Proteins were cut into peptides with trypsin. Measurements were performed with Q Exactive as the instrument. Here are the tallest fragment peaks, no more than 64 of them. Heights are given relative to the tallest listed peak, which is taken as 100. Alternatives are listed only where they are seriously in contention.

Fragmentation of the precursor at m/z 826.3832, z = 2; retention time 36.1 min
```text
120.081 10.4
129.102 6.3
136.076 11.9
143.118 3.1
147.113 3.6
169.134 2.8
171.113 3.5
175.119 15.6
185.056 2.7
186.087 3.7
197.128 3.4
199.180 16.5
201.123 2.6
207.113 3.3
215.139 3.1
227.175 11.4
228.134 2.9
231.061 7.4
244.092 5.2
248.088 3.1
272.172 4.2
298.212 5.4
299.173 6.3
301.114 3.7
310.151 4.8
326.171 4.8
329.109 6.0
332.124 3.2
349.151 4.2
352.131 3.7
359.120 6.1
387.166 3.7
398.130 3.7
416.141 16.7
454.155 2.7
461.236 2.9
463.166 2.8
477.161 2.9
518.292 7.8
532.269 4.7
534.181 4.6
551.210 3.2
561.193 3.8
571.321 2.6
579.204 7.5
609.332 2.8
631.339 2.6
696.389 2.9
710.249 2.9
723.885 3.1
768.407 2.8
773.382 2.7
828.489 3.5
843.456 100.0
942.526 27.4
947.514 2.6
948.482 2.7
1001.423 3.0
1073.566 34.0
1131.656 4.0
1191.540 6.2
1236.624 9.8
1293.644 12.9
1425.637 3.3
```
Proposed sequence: DDQGYMVPVETIER (secure)
Mods: none
Elemental formula: C70H110N18O26S
Precursor error: -2.5 ppm
Share of listed intensity explained: 64%
Backbone bonds with an ion: 8 of 13
Precursor neutral mass: 1650.752 Da
Matched peaks:
imm(Y)	136.076
int VP-28	169.134
y1	175.119
int QG	186.087
int VP	197.128
int TI	215.139
b2	231.061
int DQ	244.092
int DQG	301.114
int PVE	326.171
int QGY	349.151
int GYM	352.131
b3	359.120
b4-18	398.130
b4	416.141
y4	518.292
a5	551.210
b5-18	561.193
b5	579.204
b6	710.249
y7	843.456
y8	942.526
y9	1073.566
y10	1236.624
y11	1293.644